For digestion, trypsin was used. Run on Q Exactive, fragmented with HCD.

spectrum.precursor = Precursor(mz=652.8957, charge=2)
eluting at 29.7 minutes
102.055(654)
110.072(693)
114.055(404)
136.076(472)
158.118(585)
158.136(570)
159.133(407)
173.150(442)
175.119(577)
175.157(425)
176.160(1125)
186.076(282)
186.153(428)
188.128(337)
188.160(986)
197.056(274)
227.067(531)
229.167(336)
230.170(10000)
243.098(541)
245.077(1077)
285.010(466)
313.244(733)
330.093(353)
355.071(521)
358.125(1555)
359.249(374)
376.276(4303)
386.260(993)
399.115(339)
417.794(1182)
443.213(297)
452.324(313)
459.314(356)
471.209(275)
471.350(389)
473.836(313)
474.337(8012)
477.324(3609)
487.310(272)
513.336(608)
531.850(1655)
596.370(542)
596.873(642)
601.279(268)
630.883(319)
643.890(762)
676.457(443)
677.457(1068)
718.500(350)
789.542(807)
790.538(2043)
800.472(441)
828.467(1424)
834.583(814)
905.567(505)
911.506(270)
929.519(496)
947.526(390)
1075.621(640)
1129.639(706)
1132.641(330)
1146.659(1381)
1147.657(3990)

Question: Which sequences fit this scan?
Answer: [Acetyl]-AEDIK[TMT6plex]TK[TMT6plex]
ID confidence: 99%

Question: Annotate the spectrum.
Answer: {"y1": 376.28, "y2": 477.32, "y3": 834.58, "y4^2+": 474.34, "y5^2+": 531.85, "y6^2+": 596.37, "b1": 114.06, "b2": 243.10, "b3": 358.13, "b4": 471.21, "b5": 828.47, "b6": 929.52, "y1-17": 359.25, "y2-18": 459.31, "b6-18": 911.51, "a4": 443.21, "a5": 800.47, "parent-18^2+": 643.89, "imm. E": 102.06, "tag ion": 230.17, "y6^2+ 13C": 596.87}